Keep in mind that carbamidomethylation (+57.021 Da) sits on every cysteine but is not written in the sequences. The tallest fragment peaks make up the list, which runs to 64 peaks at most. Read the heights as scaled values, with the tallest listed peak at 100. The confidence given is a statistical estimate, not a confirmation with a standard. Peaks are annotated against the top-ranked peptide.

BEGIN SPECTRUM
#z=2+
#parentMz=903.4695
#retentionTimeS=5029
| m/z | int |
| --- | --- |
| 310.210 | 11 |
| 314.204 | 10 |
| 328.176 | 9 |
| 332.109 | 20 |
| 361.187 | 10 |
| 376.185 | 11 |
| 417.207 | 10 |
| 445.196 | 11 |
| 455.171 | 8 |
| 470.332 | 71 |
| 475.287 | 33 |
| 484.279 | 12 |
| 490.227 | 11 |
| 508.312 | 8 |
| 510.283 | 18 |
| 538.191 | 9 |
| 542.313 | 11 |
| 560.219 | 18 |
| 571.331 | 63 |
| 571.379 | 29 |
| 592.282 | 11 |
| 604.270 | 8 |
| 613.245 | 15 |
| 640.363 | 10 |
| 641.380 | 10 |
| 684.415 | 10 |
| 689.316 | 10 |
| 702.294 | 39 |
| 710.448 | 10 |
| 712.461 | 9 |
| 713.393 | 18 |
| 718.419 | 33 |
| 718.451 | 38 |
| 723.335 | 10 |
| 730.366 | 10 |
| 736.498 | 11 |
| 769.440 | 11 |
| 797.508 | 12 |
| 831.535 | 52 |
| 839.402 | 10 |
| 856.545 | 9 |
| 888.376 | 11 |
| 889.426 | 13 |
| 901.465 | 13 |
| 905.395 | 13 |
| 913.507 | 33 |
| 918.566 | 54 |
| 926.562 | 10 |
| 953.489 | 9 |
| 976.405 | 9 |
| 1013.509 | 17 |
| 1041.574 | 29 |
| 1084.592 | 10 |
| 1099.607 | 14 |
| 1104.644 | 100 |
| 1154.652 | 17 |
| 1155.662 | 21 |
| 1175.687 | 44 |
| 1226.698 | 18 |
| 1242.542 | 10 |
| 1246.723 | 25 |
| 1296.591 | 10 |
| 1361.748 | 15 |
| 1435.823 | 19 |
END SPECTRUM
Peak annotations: 470.332 y4, 571.379 y5 +T, 718.451 y6 +F, 831.535 y7 +L, 918.566 y8 +S, 1104.644 y9 +W, 1175.687 y10 +A, 1246.723 y11 +A, 1361.748 y12 +D, 332.109 b3 +SDE, 445.196 b4 +L, 560.219 b5 +D, 702.294 b7 +AA, 888.376 b8 +W, 613.245 b6-H2O
Interpretation: SDELDAAWSLFTPLLK
Conf.: 0.99
PTMs: none; Molecular formula: C84H128N18O26; Precursor error: -0.1 ppm; Share of listed intensity explained: 44%; Backbone bonds with an ion: 10 of 15; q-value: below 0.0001; Precursor neutral mass: 1804.924 Da

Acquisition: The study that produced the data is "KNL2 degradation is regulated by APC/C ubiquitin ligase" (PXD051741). Sample: Arabidopsis thaliana. Sample details: extract: IgG bead affinity purification, in-gel tryptic digest. Cleavage enzyme: trypsin. Spectra from maXis.